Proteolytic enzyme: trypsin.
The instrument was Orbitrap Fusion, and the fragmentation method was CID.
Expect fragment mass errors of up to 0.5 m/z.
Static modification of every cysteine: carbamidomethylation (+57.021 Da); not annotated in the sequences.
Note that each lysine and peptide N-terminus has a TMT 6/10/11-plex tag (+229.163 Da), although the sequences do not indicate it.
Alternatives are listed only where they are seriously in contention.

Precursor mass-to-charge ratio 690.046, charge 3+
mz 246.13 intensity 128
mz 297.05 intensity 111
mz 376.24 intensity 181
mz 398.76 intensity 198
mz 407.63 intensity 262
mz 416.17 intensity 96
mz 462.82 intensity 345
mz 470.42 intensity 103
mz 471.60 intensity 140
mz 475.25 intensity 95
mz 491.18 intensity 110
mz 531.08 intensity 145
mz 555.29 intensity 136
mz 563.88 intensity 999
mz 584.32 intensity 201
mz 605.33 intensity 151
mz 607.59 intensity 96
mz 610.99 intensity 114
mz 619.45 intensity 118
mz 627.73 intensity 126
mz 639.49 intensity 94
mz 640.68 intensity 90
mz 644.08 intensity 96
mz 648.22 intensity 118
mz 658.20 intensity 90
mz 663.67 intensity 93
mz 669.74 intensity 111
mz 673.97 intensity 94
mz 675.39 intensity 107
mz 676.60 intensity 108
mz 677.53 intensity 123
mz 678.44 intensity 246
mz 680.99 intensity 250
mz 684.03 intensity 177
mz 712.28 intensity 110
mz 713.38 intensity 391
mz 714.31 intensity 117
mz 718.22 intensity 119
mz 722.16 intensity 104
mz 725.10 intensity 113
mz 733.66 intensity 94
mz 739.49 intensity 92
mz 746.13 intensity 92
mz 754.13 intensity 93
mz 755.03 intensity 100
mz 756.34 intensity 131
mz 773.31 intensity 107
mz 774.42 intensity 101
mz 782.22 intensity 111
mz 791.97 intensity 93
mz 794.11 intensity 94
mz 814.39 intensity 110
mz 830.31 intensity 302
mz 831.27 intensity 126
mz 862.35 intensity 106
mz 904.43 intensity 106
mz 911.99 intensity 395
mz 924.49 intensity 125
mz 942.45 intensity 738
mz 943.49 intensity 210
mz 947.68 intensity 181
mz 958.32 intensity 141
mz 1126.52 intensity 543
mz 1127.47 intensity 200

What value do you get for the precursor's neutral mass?
2067.116 Da, obtained as 3 × (m/z − 1.00728).

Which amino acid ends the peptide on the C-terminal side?
Arginine, R.

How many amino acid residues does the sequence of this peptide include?
The peptide has 18 residues.

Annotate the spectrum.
[(246.13, "y2"), (416.17, "y4"), (531.08, "y5"), (773.31, "y7"), (830.31, "y8"), (1126.52, "y11"), (563.88, "y11++"), (627.73, "y12++"), (678.44, "y13++"), (584.32, "b4"), (713.38, "b5"), (814.39, "b6"), (942.45, "b7"), (648.22, "b11++"), (862.35, "b15++"), (911.99, "b16++"), (947.68, "b17++"), (756.34, "y7-NH3"), (924.49, "b7-H2O"), (639.49, "b11-H2O++"), (684.03, "precursor-H2O+++"), (714.31, "b5 isotope"), (831.27, "y8 isotope"), (943.49, "b7 isotope"), (1127.47, "y11 isotope")]

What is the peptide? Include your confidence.
AVAIETQPAQGELDAVAR
Reliability: 99%